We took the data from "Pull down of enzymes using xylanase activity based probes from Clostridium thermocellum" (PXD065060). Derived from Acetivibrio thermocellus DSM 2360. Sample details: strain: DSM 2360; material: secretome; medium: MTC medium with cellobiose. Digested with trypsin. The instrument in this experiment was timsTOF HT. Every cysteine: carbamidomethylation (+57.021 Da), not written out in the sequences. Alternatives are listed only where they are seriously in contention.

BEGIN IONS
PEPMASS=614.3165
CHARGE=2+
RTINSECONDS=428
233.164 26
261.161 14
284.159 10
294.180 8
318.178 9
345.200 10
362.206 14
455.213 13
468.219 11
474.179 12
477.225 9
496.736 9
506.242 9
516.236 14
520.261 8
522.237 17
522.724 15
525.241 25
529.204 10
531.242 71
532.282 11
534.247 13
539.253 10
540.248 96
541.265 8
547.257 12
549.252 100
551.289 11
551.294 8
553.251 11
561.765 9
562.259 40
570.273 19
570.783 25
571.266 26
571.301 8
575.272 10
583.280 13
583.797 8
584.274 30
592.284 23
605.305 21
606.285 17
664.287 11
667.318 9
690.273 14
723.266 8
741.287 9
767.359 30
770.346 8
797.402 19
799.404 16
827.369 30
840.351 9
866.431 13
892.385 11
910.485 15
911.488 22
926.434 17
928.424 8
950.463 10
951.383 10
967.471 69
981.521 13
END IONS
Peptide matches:
1) FITVTEQDFK - 0.90
Intensity explained: 17% | From protein: Alkyl hydroperoxide reductase C (Cthe_1965, A3DGV4) | Residues: 21-30 | Protein's organism: Acetivibrio thermocellus | Precursor neutral mass: 1226.618 Da
Marked peaks:
- y2, 294.180
- y6, 767.359
- y7, 866.431
- y8, 967.471
- b2, 261.161
- b3, 362.206
- y8-NH3, 950.463
- a2, 233.164
- precursor-H2O++, 605.305